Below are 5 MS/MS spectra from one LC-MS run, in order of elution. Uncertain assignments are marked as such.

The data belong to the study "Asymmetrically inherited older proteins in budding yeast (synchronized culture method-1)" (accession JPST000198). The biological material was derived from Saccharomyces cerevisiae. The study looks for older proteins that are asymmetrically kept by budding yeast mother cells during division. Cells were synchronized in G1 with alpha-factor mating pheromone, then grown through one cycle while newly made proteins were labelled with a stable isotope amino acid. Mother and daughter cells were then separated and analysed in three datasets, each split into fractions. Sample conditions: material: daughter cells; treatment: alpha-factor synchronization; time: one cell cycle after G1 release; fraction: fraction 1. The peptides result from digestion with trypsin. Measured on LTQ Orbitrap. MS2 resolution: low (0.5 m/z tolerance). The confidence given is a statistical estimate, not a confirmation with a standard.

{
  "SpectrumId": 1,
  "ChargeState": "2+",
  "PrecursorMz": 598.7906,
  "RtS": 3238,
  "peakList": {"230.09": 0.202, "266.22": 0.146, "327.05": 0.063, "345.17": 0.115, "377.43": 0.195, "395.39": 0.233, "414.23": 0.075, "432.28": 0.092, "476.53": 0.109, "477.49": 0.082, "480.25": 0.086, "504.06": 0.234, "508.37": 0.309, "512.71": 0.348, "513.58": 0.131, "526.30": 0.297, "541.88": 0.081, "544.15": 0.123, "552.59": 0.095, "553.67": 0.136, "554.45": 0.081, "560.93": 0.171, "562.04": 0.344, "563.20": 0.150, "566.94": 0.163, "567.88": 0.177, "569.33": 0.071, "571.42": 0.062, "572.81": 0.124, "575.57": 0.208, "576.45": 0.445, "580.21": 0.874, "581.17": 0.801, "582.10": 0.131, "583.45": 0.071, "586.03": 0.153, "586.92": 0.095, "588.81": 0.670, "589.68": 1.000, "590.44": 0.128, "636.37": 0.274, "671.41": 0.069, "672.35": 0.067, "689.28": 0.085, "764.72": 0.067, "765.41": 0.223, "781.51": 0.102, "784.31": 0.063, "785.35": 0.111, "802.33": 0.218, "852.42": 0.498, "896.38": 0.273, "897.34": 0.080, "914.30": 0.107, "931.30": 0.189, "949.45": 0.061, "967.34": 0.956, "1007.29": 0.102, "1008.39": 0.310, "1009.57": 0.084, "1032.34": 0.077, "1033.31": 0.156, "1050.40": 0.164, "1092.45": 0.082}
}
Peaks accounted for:
266.22,y2
508.37,y4
636.37,y5
765.41,y6
852.42,y7
967.34,y8
541.88,y9++
230.09,b2
345.17,b3
689.28,b6
802.33,b7
931.30,b8
949.45,y8-H2O
327.05,b3-H2O
414.23,b4-H2O
544.15,b5-NH3
784.31,b7-H2O
785.35,b7-NH3
914.30,b8-NH3
589.68,precursor-H2O++
Proposed peptides: {"NDDSEQIELK(+6)": "very strong"}
Error: +0.2 ppm | Bonds covered: 8 of 9

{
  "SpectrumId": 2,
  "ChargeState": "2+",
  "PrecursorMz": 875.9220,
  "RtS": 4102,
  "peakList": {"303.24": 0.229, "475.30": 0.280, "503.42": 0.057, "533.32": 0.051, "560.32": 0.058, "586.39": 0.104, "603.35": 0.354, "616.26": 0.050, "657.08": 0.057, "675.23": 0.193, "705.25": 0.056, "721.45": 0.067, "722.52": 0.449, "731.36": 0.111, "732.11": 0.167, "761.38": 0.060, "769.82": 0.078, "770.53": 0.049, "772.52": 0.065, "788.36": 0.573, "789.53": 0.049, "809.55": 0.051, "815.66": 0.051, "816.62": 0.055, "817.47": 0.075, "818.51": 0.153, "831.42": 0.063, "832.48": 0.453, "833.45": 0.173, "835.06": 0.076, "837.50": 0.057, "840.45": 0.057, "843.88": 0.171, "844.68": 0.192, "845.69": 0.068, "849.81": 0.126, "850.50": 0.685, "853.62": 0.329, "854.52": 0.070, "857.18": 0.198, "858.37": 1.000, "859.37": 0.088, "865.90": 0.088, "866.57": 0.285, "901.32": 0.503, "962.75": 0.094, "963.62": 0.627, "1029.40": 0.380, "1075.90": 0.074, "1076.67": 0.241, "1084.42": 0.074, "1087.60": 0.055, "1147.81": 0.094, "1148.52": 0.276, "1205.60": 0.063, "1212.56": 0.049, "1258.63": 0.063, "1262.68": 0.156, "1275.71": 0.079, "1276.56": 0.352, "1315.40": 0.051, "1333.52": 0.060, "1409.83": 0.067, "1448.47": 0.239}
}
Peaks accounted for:
722.52,y6
850.50,y7
963.62,y8
1076.67,y9
1205.60,y10
603.35,y10++
1262.68,y11
1409.83,y12
818.51,y14++
675.23,b6
788.36,b7
901.32,b8
1029.40,b9
809.55,y14-H2O++
789.53,b7 iso1
Proposed peptides: {"DPEM(ox)GEIIQLQGDQR(+6)": "very strong"}
Error: -0.3 ppm | Bonds covered: 8 of 14

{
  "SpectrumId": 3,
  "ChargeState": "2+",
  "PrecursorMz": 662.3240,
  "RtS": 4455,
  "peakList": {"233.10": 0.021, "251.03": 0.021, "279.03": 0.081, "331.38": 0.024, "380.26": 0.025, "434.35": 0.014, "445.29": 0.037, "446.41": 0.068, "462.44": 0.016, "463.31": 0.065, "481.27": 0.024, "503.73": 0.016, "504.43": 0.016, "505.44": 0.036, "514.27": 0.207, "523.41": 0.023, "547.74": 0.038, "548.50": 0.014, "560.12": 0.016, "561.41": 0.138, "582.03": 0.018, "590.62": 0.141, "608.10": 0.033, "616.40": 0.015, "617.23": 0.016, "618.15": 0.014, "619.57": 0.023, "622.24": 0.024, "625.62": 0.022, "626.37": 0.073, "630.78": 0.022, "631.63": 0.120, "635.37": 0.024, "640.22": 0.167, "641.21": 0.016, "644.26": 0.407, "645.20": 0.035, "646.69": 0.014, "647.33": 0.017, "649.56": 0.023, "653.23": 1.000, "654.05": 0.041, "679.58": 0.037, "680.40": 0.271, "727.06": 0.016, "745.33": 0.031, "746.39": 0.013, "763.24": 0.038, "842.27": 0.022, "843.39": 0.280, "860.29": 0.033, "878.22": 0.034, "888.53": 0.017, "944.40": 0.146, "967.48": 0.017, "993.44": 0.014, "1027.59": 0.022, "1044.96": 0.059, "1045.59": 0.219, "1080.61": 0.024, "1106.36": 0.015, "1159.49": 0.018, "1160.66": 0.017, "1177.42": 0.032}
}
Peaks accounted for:
680.40,y6
843.39,y7
944.40,y8
1045.59,y9
523.41,y9++
279.03,b2
380.26,b3
481.27,b4
644.26,b5
1027.59,y9-H2O
514.27,y9-H2O++
251.03,a2
653.23,precursor-H2O++
645.20,b5 iso1
Proposed peptides: {"YDTTYLDDIAK(+6)": "very strong"}
Error: -0.2 ppm | Bonds covered: 4 of 10

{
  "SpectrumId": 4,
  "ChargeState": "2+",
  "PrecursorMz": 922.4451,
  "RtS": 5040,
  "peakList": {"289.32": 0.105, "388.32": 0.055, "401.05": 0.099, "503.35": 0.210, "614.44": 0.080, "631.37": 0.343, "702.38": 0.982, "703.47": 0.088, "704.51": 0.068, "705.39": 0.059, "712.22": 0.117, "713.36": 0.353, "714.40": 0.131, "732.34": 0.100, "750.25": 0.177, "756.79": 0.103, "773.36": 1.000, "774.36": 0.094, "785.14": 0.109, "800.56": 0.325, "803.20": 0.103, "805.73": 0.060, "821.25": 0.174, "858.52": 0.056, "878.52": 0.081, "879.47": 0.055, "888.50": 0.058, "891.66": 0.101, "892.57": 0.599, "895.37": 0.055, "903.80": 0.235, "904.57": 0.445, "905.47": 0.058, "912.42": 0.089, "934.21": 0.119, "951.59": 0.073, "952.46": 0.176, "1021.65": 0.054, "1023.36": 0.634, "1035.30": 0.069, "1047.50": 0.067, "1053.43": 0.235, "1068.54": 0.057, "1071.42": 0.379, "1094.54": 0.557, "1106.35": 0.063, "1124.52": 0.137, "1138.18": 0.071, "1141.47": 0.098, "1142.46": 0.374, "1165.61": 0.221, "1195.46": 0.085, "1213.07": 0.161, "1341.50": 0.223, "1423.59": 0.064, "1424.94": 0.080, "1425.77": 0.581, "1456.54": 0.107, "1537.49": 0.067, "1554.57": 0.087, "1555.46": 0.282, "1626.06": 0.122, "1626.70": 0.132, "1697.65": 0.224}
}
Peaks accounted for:
892.57,y9
1023.36,y10
1094.54,y11
1165.61,y12
1425.77,y14
713.36,y14++
756.79,y15++
800.56,y16++
750.25,b7
821.25,b8
952.46,b9
503.35,y10-H2O++
401.05,b4-H2O
732.34,b7-H2O
803.20,b8-H2O
934.21,b9-H2O
1047.50,b10-H2O
Proposed peptides: {"DESSPYAAMLAAQDVAAK(+6)": "strong"}
Error: -0.5 ppm | Bonds covered: 7 of 17

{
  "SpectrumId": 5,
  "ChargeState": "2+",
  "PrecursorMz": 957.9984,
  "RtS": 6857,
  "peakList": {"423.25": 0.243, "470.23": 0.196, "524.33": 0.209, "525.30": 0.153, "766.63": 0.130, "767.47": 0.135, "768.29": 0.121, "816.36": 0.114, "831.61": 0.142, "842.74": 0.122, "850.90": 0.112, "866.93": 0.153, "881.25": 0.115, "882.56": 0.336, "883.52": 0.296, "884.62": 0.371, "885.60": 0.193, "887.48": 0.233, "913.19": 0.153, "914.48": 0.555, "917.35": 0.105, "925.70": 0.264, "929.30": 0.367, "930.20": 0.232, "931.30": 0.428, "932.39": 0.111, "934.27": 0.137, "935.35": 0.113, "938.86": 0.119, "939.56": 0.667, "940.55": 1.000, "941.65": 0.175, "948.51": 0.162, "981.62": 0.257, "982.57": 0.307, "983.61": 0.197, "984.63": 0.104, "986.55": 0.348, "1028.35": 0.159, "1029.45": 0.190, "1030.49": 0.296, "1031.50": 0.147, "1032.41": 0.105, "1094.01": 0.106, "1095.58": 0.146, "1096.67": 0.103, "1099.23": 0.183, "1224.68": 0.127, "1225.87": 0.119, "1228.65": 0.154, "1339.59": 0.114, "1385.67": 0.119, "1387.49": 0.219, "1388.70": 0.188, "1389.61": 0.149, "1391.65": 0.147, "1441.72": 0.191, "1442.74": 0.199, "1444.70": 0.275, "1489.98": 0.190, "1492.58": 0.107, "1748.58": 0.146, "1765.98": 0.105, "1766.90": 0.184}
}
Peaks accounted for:
887.48,y7
986.55,y8
1228.65,y10
1444.70,y12
816.36,b7
929.30,b8
1028.35,b9
1385.67,b12
930.20,b8 iso1
Proposed peptides: {"VEEITDEIVDELTYLK(+6)": "moderate"}